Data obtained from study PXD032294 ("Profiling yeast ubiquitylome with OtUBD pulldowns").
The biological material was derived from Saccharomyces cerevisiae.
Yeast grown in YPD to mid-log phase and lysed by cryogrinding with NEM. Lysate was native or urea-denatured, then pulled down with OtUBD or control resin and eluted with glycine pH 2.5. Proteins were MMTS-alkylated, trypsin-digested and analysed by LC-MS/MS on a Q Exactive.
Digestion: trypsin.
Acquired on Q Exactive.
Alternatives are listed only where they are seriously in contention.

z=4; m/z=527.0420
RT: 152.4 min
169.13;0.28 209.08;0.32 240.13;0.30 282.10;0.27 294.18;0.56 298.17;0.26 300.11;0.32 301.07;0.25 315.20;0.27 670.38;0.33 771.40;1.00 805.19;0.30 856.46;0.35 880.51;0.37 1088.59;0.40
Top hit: IAEKLDPIHAFVSYNLFK
Conf.: probable, 90%
Theoretical neutral mass: 2104.1357 Da; Matched intensity: 48%; Cleavages seen: 5 of 17; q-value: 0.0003; Observed mass: 2104.139 Da; Residues the ladder does not order: I1-D6, P7-I8, A10-V12, S13-L16, F17-K18
Interpreted peaks:
169.13;0.28(unknown) 209.08;0.32(unknown) 240.13;0.30(unknown) 282.10;0.27(unknown) 294.18;0.56(y2) 298.17;0.26(unknown) 300.11;0.32(unknown) 301.07;0.25(unknown) 315.20;0.27(unknown) 670.38;0.33(b6) 771.40;1.00(y6) 805.19;0.30(unknown) 856.46;0.35(unknown) 880.51;0.37(b8) 1088.59;0.40(y9)